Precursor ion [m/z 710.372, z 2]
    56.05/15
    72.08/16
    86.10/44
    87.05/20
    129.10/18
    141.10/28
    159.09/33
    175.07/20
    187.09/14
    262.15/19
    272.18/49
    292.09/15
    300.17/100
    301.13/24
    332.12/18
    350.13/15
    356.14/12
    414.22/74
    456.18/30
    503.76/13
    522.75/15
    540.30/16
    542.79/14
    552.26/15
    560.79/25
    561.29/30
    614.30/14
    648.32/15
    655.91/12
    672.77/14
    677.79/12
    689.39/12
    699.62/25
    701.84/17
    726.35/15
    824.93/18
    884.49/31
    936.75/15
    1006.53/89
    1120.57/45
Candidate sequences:
- IWNPNFLSSVSR (confidence 0.90)
Modifications: none
Chemical formula: C65H98N18O18
Monoisotopic mass: 1418.7306 Da
Intensity explained: 50%
Cleavages seen: 3 of 11
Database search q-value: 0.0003
Protein: acetylornithine transaminase (L484_016256, W9R2Z0)
Residues: 344-355
Neutral mass: 1418.729 Da
Order taken from the database: I1-W2, P4-V10, S11-R12
Peak identities:
262.15 → y2+
1006.53 → y9+
1120.57 → y10+
560.79 → y10++
300.17 → b2+
414.22 → b3+
272.18 → a2+
301.13 → internal WN
72.08 → immonium V
86.10 → immonium L/I
159.09 → immonium W

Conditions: Taxon: Morus alba. Sample conditions: material: suspension culture cells; extract: total protein, phenol extraction, tryptic digest. Cleaved with trypsin. How were the spectra acquired? On 6550 iFunnel Q-TOF LC/MS, using CID.